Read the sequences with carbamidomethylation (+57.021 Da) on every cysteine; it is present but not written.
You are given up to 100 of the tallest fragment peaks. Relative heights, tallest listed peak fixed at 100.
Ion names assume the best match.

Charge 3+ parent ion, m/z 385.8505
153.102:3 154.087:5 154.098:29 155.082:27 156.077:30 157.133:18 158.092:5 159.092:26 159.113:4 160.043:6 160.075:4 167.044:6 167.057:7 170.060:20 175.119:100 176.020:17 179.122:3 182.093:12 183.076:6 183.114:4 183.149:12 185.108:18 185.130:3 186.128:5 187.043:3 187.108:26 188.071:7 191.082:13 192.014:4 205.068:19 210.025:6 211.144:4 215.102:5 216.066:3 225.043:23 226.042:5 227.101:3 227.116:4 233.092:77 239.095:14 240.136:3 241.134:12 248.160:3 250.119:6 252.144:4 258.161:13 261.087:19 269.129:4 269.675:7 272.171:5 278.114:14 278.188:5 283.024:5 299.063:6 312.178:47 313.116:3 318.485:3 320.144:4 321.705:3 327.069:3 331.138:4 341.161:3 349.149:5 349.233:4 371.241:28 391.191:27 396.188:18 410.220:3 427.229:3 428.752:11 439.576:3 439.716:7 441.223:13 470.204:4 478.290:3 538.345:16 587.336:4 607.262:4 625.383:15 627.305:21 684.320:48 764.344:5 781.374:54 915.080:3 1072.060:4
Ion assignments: 175.119 -> y1, 312.178 -> y2, 441.223 -> y3, 627.305 -> y4, 684.320 -> y5, 781.374 -> y6, 391.191 -> y6^2+, 439.716 -> y7^2+, 278.114 -> b2, 158.092 -> y1-NH3, 764.344 -> y6-NH3, 261.087 -> b2-NH3, 250.119 -> a2, 341.161 -> internal-PGW, 470.204 -> internal-PGWE, 607.262 -> internal-PGWEH, 159.092 -> Imm-W
Shortlist: {"YNPPGWEHR": "firm"}
Modified residues: none
Elemental formula: C53H70N16O14
Monoisotopic mass: 1154.5257 Da
Mass error: +3.4 ppm
Matched intensity: 38%
Source protein: Myotubularin-related protein 5 (Sbf1, Q6ZPE2)
Precursor neutral mass: 1154.530 Da

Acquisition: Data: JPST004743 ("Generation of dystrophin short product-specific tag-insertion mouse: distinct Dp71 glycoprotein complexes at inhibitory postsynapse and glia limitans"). The specimen is from Mus musculus. The proteins underwent trypsin digestion. For these measurements the instrument was Q Exactive and fragmentation was done by HCD.